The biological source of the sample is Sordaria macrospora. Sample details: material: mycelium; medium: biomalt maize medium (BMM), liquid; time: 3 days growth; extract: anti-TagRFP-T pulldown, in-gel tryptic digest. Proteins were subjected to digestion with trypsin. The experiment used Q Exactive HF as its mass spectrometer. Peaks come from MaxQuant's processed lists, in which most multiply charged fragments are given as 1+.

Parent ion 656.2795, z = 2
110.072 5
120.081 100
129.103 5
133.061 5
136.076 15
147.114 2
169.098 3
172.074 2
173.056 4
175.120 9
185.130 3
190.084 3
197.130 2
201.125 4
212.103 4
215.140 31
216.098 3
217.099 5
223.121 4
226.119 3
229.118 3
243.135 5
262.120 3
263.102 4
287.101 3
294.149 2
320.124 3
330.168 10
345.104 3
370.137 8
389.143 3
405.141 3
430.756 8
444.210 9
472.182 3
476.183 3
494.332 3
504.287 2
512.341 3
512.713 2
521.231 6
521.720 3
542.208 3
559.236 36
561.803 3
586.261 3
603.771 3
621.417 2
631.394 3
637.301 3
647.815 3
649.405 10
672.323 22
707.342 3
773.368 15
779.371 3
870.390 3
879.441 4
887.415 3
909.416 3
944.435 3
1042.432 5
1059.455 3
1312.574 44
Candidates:
1) [+27.9949]-FNDAEVQADM[+15.9949]K (40%)
Annotation: immonium F at 120.08 | y1-H2O at 129.10 | b3 at 405.14 | b4 at 476.18 | a2 at 262.12 | y6 at 707.34 | y1 at 147.11 | y2 at 294.15